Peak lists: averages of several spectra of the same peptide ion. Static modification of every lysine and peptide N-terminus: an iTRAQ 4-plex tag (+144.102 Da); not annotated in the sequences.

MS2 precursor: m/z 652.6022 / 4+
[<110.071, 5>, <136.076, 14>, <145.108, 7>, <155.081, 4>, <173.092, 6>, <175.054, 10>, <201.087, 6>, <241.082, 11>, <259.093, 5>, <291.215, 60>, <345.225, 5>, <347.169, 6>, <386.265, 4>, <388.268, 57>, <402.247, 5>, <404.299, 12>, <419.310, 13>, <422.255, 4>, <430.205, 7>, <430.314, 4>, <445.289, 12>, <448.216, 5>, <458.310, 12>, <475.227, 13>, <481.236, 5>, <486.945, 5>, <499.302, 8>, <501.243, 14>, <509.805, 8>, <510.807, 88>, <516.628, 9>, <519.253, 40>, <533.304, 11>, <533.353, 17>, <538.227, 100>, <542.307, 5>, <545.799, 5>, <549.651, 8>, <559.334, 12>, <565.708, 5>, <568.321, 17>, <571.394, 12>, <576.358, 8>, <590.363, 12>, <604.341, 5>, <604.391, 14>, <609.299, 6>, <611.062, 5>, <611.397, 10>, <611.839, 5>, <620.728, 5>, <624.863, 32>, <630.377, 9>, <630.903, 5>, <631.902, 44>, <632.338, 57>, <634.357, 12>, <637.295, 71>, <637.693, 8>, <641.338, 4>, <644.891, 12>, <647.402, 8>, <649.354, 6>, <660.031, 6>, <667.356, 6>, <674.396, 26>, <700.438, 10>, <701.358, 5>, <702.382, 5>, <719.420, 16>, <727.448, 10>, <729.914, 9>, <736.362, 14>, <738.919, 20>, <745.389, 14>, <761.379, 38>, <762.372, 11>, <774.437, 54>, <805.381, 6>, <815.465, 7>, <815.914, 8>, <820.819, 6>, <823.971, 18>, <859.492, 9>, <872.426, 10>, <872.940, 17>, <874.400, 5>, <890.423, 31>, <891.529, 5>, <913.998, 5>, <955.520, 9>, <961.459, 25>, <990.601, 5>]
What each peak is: {"y1 +K": 291.215, "y2 +P": 388.268, "y5 +PIE": 727.448, "y7++ +HR": 510.807, "y8++ +D": 568.321, "y9++ +L": 624.863, "y10++ +V": 674.396, "y11++ +E": 738.919, "y12++ +A": 774.437, "y12+++": 516.628, "y13++ +V": 823.971, "y13+++": 549.651, "y14++ +A": 859.492, "b2 +SD": 347.169, "b3 +T": 448.216, "b4 +A": 519.253, "b5 +L": 632.338, "b6 +E": 761.379, "b7 +E": 890.423, "b8 +A": 961.459, "y3-H2O": 499.302, "y11-H2O++": 729.914, "y13-NH3++": 815.465, "b3-H2O": 430.205, "b4-H2O": 501.243, "a5": 604.341, "int(TA-H2O)": 155.081, "int(TA)": 173.092, "int(EA)": 201.087, "int(EE-H2O)": 241.082, "int(EE)": 259.093, "imm H": 110.071, "whole tag": 145.108, "b6 isotope": 762.372}
Top candidate: SDTALEEAVAEVLDHRPIEPK
Estimated probability: 99%
PTMs: only the fixed ones | Elemental formula: C108[13C]6H187N29[15N]2O38 | Calculated mass: 2606.3795 Da | Intensity explained: 51% | Residues the ladder does not order: S1-D2, H15-R16, P17-E19

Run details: Biological source: Plasmodium falciparum. Fragmentation | HCD.